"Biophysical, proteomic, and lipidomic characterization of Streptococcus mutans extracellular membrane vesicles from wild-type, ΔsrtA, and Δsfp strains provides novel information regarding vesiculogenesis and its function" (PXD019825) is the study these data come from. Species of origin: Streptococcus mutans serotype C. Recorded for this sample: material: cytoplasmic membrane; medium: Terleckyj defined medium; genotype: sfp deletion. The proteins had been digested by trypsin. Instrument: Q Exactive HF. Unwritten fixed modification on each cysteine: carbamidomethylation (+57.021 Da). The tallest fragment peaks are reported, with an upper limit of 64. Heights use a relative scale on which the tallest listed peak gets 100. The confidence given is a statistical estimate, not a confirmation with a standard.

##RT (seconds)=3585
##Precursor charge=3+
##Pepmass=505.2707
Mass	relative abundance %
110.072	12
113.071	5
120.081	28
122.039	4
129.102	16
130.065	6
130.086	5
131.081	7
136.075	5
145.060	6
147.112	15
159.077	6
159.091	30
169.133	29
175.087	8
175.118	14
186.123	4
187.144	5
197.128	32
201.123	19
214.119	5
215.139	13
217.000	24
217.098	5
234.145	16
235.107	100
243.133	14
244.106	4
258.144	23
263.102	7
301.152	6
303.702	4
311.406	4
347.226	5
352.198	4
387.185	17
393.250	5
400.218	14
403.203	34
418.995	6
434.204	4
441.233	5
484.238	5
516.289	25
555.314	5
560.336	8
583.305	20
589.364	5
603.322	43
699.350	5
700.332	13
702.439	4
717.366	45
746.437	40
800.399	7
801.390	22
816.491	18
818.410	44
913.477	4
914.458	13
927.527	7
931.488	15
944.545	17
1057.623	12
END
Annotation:
175.118  y1
403.203  y3
516.289  y4
603.322  y5
717.366  y6
818.410  y7
931.488  y8
145.060  b2
258.144  b3
387.185  b4
484.238  b5
583.305  b6
699.350  y6-H2O
700.332  y6-NH3
800.399  y7-H2O
801.390  y7-NH3
913.477  y8-H2O
914.458  y8-NH3
555.314  y10-H2O^2
Top hit: SGLEPVITNSLNNR
P(correct): 0.99
Mods: none | Source protein: Glucosyltransferase-S (gtfD, P49331) | Location: 551-564 | Protein's organism: Streptococcus mutans | Observed mass: 1512.790 Da | Stretches of unproven order: S1-G2